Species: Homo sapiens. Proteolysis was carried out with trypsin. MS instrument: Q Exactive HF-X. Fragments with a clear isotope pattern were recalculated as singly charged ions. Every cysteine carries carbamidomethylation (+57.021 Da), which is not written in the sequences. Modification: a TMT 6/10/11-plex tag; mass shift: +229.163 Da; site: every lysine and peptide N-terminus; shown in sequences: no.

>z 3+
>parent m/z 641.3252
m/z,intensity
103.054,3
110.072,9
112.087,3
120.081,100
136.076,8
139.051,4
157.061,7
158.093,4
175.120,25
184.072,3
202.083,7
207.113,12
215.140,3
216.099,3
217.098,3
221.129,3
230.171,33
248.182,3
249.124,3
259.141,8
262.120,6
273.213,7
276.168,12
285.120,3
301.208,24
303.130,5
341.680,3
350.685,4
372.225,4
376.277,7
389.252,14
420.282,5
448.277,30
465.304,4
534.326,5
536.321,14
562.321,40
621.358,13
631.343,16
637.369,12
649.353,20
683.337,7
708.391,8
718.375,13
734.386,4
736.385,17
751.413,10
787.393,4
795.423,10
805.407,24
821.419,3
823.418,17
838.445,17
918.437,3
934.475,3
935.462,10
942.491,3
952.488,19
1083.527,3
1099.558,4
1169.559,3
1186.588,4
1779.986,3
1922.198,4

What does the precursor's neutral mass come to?
From (m/z − 1.00728) × 3 we get 1920.954 Da.

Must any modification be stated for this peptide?
No modifications to list.

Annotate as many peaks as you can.
* 175.120 = y1
* 276.168 = y2
* 389.252 = y3
* 536.321 = y4
* 637.369 = y5
* 751.413 = y6
* 838.445 = y7
* 952.488 = y8
* 1099.558 = y9
* 1186.588 = y10
* 301.208 = b1
* 448.277 = b2
* 562.321 = b3
* 649.353 = b4
* 736.385 = b5
* 823.418 = b6
* 158.093 = y1-NH3
* 259.141 = y2-NH3
* 372.225 = y3-NH3
* 734.386 = y6-NH3
* 821.419 = y7-NH3
* 934.475 = y8-H2O
* 935.462 = y8-NH3
* 1169.559 = y10-NH3
* 631.343 = b4-H2O
* 718.375 = b5-H2O
* 805.407 = b6-H2O
* 273.213 = a1
* 420.282 = a2
* 534.326 = a3
* 621.358 = a4
* 708.391 = a5
* 795.423 = a6
* 184.072 = NS-H2O internal
* 202.083 = NS internal
* 215.140 = LT internal
* 216.099 = NT internal
* 221.129 = TF-CO internal
* 249.124 = TF internal
* 262.120 = FN internal
* 285.120 = SNT-H2O internal
* 303.130 = SNT internal
* 112.087 = immonium R-NH3
* 120.081 = immonium F
* 230.171 = cleaved tag

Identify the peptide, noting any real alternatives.
AFNSSSFNSNTFLTR
Conf.: confident, 99%
Next best: -

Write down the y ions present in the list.
y1, y2, y3, y4, y5, y6, y7, y8, y9 and y10.

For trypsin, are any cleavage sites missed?
No.